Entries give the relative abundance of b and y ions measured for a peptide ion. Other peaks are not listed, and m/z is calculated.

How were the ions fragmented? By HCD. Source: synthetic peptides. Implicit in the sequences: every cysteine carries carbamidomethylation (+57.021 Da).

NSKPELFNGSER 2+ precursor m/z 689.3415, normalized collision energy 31
175.12=0.052 y1
202.08=0.046 b2
304.16=0.103 y2
330.18=0.024 b3
391.19=0.006 y3
427.23=0.005 b4
448.22=0.016 y4
524.76=0.070 y9++
556.27=0.008 b5
562.26=0.037 y5
588.80=0.094 y10++
632.32=0.017 y11++
669.36=0.005 b6
709.33=0.070 y6
822.41=0.084 y7
951.45=0.050 y8
1048.51=1.000 y9
1176.60=0.018 y10
1203.56=0.004 b11

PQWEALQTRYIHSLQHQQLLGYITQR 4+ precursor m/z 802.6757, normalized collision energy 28
175.12=0.039 y1
226.12=0.633 b2
303.18=0.029 y2
404.23=0.037 y3
412.20=0.078 b3
517.31=0.050 y4
541.24=0.044 b4
555.79=0.028 b9++
608.00=0.033 y15+++
637.32=0.034 b10++
663.67=0.048 b16+++
678.87=0.086 y11++
680.37=0.065 y5
706.36=0.175 b17+++
737.39=0.365 y6
749.05=0.254 b18+++
762.39=0.048 b12++
786.74=0.229 b19+++
824.44=0.116 b20+++
828.45=0.105 y20+++
843.44=0.122 b21+++
850.48=0.214 y7
866.14=0.040 y21+++
889.82=0.153 y22+++
911.49=0.044 y15++
926.48=0.088 b15++
932.83=0.252 y23+++
935.49=0.037 b23+++
963.56=0.086 y8
994.86=1.000 y24+++
1037.55=0.159 y25+++
1091.62=0.165 y9
1219.68=0.065 y10

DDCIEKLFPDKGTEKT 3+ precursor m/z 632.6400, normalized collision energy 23
120.07=0.156 y1
231.06=0.026 b2
248.16=0.026 y2
332.19=0.035 y6++
381.16=0.015 b6++
391.09=0.062 b3
437.70=0.029 b7++
438.23=0.160 y8++
504.18=0.018 b4
511.24=0.036 b8++
511.76=0.053 y9++
535.27=0.034 y5
568.30=0.011 y10++
632.35=1.000 y11++
663.37=0.019 y6
696.87=0.079 y12++
753.41=0.071 y13++
761.31=0.020 b6
778.39=0.021 y7
824.88=0.067 b14++
833.43=0.067 y14++
874.40=0.131 b7
875.45=0.159 y8
888.93=0.161 b15++
1021.47=0.070 b8

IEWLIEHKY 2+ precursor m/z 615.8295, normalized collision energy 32
182.08=0.142 y1
243.13=0.999 b2
310.18=0.406 y2
401.73=0.045 y6++
429.21=0.598 b3
447.24=0.681 y3
494.77=0.367 y7++
525.29=0.032 b8++
542.30=0.195 b4
559.29=0.141 y8++
576.28=0.412 y4
689.36=0.839 y5
784.42=0.045 b6
802.45=0.809 y6
921.48=0.023 b7
988.53=1.000 y7
1117.57=0.305 y8

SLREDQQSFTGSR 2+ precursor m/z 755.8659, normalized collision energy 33
175.12=0.319 y1
201.12=0.150 b2
262.15=0.042 y2
319.17=0.125 y3
357.22=0.172 b3
420.22=0.149 y4
472.73=0.032 b8++
486.27=0.090 b4
567.29=0.120 y5
596.78=0.030 b10++
601.29=1.000 b5
625.29=0.017 b11++
654.32=0.186 y6
655.81=0.099 y11++
668.81=0.014 b12++
729.35=0.137 b6
782.38=0.164 y7
857.41=0.122 b7
910.44=0.813 y8
944.44=0.107 b8
1025.46=0.220 y9
1091.51=0.119 b9
1154.51=0.259 y10
1192.56=0.100 b10
1249.58=0.062 b11
1336.61=0.085 b12